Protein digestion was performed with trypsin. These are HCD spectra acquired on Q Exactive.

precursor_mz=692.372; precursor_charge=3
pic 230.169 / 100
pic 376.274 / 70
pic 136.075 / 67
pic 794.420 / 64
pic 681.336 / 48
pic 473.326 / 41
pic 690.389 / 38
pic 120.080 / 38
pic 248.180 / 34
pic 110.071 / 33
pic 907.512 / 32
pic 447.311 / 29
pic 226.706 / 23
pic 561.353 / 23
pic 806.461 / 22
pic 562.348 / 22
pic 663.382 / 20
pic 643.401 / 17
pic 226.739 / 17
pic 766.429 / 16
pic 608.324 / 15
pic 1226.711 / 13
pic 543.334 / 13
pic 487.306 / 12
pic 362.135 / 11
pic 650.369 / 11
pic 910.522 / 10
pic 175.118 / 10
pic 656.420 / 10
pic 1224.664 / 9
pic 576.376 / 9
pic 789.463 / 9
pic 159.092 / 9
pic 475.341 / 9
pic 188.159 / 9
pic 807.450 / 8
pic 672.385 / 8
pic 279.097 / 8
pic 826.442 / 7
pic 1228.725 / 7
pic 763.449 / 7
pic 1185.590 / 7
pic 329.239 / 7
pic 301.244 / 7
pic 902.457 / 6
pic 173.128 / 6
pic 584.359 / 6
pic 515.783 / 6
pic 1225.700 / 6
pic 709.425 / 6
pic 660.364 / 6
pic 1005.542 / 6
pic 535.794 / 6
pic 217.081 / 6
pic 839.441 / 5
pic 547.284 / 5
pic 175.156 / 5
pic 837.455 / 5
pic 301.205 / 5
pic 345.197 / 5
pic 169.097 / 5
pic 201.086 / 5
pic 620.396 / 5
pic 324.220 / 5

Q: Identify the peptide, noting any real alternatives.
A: [TMT6plex]-SSGYGLIYDTVENAK[TMT6plex]
Confidence: 99%

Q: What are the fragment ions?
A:
136.075,immonium Y
230.169,whole tag
376.274,y1
447.311,y2
543.334,y3-H2O
561.353,y3
672.385,y4-H2O
681.336,b5
690.389,y4
766.429,a6
789.463,y5
794.420,b6
907.512,b7
1005.542,y7
1185.590,b9

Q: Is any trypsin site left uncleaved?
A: It has none.

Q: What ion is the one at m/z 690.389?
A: The peak at m/z 690.389 is assigned to y4, which represents the last 4 residues (ENAK), charge 1+.